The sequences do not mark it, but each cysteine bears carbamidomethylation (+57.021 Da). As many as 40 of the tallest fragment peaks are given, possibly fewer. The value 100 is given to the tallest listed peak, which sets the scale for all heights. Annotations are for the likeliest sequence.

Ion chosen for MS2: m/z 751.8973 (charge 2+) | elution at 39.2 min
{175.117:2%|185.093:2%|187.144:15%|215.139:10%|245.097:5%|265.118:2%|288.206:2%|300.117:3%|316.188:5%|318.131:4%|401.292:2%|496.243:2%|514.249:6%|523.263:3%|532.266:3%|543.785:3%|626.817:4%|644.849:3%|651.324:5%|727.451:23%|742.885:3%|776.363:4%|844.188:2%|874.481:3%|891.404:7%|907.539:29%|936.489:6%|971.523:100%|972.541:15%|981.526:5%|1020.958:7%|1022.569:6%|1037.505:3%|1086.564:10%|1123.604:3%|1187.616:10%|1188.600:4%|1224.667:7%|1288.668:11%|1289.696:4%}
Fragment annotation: 971.523: y8 | 907.539: y8-CH4SO | 727.451: y6 | 187.144: a2 | 1288.668: y11 | 215.139: b2 | 1086.564: y9 | 1187.616: y10 | 1224.667: y11-CH4SO | 514.249: b5-H2O | 1022.569: y9-CH4SO | 316.188: b3 | 245.097: int(PM(ox)) | 318.131: int(TTD) | 776.363: b7 | 742.885: parent-H2O(2+) | 874.481: y7 | 532.266: b5 | 543.785: y9(2+) | 401.292: y3 | 175.117: y1 | 288.206: y2
Peptide: TLTTDPM(ox)PTQILR
Assignment confidence: confident
Not ruled out: none close
Modifications: oxidation on M7; Molecular formula: C64H111N17O22S; From protein: LP18708p (nocte, Q9W2U7); Organism: Drosophila melanogaster

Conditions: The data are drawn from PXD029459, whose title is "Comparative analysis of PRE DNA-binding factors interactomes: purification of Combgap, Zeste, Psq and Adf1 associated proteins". The sample was taken from Drosophila melanogaster. Affinity purification coupled to mass spectrometry was used to identify proteins associated with four Polycomb Response Element DNA-binding factors (Combgap, Psq, Zeste and Adf1) in Drosophila. Nuclear extracts from S2 cells were immunoprecipitated with polyclonal antibodies against each factor or with non-immune rabbit IgG as a control, each in triplicate. Conditions of this sample: strain: S2 cells; material: nuclear extract; extract: immunoprecipitation eluate. Digestion of the proteins employed trypsin. MS used: Orbitrap Fusion Lumos.